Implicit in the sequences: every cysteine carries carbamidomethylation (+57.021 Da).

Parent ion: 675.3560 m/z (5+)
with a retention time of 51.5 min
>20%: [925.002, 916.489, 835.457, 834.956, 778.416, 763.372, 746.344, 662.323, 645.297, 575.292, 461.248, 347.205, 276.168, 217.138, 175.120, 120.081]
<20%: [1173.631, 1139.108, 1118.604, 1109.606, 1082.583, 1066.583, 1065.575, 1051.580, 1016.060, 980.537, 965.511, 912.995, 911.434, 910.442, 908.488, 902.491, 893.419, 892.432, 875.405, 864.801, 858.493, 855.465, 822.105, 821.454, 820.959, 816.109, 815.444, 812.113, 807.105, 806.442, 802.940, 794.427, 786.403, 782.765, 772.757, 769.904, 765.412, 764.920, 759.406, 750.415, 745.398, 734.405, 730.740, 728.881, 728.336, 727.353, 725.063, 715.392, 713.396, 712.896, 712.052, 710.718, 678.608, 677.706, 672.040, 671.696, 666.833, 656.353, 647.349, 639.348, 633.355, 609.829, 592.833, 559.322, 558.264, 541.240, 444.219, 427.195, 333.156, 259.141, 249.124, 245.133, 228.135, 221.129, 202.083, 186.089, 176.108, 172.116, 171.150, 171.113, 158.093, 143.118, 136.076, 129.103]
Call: MLPSTSRRLNHYVLYKAVQGFFTSNNATR with an M+1 precursor
ID confidence: 0.90
Formula: C150H235N45O42S; Monoisotopic mass: 3370.7357 Da; Intensity explained: 63%; Organism: Homo sapiens; Order not shown by the fragments: M1-L2, P3-H11, V18-F21
Peaks accounted for:
immonium F	120.081
immonium Y	136.076
internal AV-CO	143.118
y1-NH3	158.093
internal AV	171.113
y1	175.120
internal QG	186.089
internal SN	202.083
a2	217.138
internal FT-CO	221.129
internal LN	228.135
b2	245.133
internal FT	249.124
y2-NH3	259.141
y2	276.168
internal QGF	333.156
y3	347.205
y4-NH3	444.219
y4	461.248
y5-NH3	558.264
y5	575.292
y6-NH3	645.297
b11^2+	647.349
y6	662.323
b17^3+	677.706
b12^2+	728.881
y7-NH3	746.344
y7	763.372
b13-NH3^2+	769.904
b13^2+	778.416
b14^2+	834.956
b14^2+ isotope	835.457
y8-H2O	892.432
y8-NH3	893.419
y8	910.442
b15^2+	916.489
b16^2+	980.537
b17^2+	1016.060

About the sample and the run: Sample from Homo sapiens. The protease here was trypsin. The experiment used HCD for fragmentation.